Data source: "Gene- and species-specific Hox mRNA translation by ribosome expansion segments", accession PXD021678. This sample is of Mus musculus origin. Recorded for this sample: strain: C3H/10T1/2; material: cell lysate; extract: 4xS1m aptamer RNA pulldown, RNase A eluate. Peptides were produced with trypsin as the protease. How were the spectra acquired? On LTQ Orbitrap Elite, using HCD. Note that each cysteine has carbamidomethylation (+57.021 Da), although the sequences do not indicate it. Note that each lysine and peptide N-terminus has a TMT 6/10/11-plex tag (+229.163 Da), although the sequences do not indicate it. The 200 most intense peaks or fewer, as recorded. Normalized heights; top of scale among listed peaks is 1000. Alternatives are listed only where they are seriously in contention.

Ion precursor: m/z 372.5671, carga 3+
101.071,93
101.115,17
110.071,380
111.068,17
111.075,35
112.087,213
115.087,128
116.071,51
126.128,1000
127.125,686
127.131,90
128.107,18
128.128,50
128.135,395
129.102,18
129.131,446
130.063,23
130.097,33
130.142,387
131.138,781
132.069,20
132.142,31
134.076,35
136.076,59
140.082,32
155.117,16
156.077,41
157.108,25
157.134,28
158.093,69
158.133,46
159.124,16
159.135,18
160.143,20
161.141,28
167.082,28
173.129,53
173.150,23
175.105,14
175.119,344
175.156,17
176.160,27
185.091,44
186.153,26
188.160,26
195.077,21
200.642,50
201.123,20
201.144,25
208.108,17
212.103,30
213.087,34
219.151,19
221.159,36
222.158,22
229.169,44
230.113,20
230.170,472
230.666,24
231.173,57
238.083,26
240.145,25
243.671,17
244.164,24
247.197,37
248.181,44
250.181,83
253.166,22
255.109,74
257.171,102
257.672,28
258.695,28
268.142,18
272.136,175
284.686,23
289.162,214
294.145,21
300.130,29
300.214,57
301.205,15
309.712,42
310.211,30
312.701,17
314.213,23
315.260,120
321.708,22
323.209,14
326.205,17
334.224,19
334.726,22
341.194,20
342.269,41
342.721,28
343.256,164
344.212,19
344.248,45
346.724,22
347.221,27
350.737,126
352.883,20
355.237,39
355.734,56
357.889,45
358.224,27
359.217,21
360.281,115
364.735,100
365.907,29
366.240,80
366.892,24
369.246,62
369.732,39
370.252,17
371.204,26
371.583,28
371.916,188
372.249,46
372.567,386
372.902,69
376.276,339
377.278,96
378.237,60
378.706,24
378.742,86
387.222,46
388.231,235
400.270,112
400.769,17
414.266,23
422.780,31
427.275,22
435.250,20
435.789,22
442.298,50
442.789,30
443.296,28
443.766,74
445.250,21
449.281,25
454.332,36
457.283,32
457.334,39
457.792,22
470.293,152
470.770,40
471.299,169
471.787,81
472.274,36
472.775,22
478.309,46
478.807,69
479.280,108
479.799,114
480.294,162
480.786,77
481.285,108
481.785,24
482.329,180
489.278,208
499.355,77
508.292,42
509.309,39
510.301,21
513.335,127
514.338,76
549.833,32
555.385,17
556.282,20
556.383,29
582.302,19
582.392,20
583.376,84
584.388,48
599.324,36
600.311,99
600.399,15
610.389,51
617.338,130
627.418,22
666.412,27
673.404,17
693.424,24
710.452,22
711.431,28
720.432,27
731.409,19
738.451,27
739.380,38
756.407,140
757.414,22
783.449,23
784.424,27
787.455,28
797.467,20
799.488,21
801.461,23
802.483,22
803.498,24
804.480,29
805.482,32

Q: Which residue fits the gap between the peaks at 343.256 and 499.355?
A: The interval measures 156.099 and matches arginine (R), residue mass 156.101.

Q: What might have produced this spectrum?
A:
1) IRQTVNR, almost certain, 99%

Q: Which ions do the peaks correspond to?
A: 126.13 -> reporter ion, 131.14 -> reporter ion, 127.13 -> reporter ion, 230.17 -> whole tag, 129.13 -> reporter ion, 128.14 -> reporter ion, 130.14 -> reporter ion, 372.57 -> precursor+++, 175.12 -> y1, 388.23 -> y3, 289.16 -> y2, 112.09 -> imm R-NH3, 489.28 -> y4, 482.33 -> b2-NH3, 272.14 -> y2-NH3, 343.26 -> b1, 756.41 -> y6-NH3, 617.34 -> y5, 315.26 -> a1, 364.74 -> b4++, 600.31 -> y5-NH3, 101.07 -> imm Q, 127.13 -> reporter ion, 250.18 -> b2++, 499.36 -> b2, 372.90 -> precursor+++ M+1, 158.09 -> y1-NH3, 231.17 -> whole tag M+1, 355.73 -> b4-H2O++, 610.39 -> b3-NH3, 128.13 -> reporter ion, 387.22 -> y6++, 599.32 -> y5-H2O, 132.14 -> reporter ion M+1, 711.43 -> b4-NH3, 157.11 -> y1-H2O, 366.89 -> precursor-NH3+++, 378.71 -> y6-NH3++, 314.21 -> b3++, 414.27 -> b5++, 627.42 -> b3, 757.41 -> y6-NH3 M+1, 710.45 -> b4-H2O

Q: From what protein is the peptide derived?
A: Transcriptional regulator protein Pur-beta (Purb, O35295), residues 158 to 164; the same sequence is also encoded elsewhere (other genes: 1).

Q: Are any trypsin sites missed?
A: 1 (after R2).

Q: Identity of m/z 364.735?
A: m/z 364.735 is identified as b4++, representing the first 4 residues (IRQT), charge 2+.

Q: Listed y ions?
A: y1, y2, y3, y4, y5 and y6.